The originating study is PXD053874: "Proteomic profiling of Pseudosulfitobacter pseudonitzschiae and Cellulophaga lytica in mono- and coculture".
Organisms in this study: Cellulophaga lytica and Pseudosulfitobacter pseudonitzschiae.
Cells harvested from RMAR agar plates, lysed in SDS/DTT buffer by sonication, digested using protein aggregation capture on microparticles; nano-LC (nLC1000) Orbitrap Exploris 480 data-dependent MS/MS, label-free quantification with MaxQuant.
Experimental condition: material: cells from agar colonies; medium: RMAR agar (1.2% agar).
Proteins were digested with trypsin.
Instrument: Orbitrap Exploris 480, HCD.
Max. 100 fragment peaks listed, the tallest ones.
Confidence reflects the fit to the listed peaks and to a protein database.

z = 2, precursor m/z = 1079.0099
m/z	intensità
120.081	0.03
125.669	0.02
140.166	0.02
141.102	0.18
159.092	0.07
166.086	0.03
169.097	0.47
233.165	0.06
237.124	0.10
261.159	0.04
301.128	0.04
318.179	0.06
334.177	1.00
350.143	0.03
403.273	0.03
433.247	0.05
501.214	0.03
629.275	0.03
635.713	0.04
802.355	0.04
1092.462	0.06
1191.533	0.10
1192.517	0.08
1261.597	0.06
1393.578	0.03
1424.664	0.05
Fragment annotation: imm. F at 120.081 | internal PA-CO at 141.102 | imm. W at 159.092 | y1 at 166.086 | internal PA at 169.097 | a2 at 233.165 | y2 at 237.124 | b2 at 261.159 | internal WN at 301.128 | b3 at 318.179 | y3 at 334.177 | y4 at 433.247 | internal PGSMQ at 501.214 | internal PGSMQQ at 629.275 | b12 at 1261.597 | b13 at 1424.664
Match: FIGIDSPGSMQQYWNVPAF
Match probability: 90%
Competing matches: none in contention
Modifications: none
Molecular formula: C101H141N23O28S
Theoretical neutral mass: 2156.0037 Da
Precursor mass error: +0.7 ppm
Share of listed intensity explained: 83%
Organism: Cellulophaga lytica
Neutral mass: 2156.005 Da